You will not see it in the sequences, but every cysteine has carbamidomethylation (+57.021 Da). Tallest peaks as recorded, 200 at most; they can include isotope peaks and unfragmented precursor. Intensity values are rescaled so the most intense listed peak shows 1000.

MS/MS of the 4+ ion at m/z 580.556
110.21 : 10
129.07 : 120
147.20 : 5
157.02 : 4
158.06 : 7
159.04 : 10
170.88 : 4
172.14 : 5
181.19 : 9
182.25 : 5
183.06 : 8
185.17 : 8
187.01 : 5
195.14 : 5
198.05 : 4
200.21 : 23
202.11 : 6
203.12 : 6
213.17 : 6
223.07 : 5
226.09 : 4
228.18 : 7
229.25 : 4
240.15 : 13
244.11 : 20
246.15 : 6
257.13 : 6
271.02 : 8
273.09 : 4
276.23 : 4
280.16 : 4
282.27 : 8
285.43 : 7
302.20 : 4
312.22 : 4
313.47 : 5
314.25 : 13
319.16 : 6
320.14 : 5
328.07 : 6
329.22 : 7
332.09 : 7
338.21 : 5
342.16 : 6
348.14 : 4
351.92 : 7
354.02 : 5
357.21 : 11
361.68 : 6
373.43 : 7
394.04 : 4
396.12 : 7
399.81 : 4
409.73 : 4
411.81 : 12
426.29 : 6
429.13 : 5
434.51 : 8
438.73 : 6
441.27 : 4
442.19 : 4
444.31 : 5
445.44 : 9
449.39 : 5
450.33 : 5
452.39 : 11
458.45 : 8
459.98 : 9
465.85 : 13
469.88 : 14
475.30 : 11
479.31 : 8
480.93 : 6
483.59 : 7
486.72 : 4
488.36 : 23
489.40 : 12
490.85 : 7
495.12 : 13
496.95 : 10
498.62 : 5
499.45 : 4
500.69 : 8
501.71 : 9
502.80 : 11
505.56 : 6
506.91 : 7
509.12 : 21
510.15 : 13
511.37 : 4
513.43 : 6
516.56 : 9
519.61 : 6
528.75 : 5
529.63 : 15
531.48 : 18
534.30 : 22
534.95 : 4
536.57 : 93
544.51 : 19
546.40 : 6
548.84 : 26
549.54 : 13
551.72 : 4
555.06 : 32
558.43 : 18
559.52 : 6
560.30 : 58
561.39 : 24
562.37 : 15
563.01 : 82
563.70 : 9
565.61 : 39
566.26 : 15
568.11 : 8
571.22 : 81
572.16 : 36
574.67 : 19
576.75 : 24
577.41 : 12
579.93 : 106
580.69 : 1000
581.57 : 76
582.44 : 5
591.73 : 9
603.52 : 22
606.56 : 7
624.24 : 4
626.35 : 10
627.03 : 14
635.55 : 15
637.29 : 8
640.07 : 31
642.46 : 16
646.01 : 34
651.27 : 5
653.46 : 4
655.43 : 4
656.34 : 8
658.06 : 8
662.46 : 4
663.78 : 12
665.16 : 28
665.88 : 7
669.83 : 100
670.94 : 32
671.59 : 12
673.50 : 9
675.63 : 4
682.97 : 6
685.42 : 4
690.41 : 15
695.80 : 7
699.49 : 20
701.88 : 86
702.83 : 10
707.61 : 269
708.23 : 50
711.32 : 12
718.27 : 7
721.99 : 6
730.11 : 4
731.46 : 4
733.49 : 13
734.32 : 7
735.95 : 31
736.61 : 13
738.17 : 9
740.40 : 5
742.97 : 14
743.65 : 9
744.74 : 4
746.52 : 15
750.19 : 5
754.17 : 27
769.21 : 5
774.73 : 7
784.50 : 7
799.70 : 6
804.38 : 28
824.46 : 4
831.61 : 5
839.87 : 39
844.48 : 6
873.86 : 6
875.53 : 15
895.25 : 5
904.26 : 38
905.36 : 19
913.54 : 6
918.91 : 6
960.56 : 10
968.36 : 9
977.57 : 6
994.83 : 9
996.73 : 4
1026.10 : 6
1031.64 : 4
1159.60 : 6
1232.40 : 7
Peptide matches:
1) AKNAQEAHEAVRPTDMGRLPK | confident
Modified residues: none | Chemical formula: C97H163N33O31S | Theoretical neutral mass: 2318.1913 Da | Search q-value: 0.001 | Protein: DNA topoisomerase 1 (topA, A0AAX3WAC4) | Protein positions: 343-363 | Neutral mass: 2318.195 Da
Fragment assignments:
* 147.20 = y1 +K
* 244.11 = y2 +P
* 804.38 = y14(2+)
* 536.57 = y14(3+)
* 839.87 = y15(2+) +A
* 560.30 = y15(3+)
* 646.01 = y17(3+) +QE
* 669.83 = y18(3+) +A
* 707.61 = y19(3+) +N
* 200.21 = b2 +AK
* 314.25 = b3 +N
* 642.46 = b6 +AQE
* 701.88 = b13(2+)
* 129.07 = y1-18

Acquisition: The sample is from Methylorubrum extorquens PA1. Experimental condition: strain: PA1; material: bacterial cells. Digest: trypsin. Mass spectrometer: Orbitrap Fusion. Fragmentation method: HCD. Fragment tolerance: 0.5 m/z.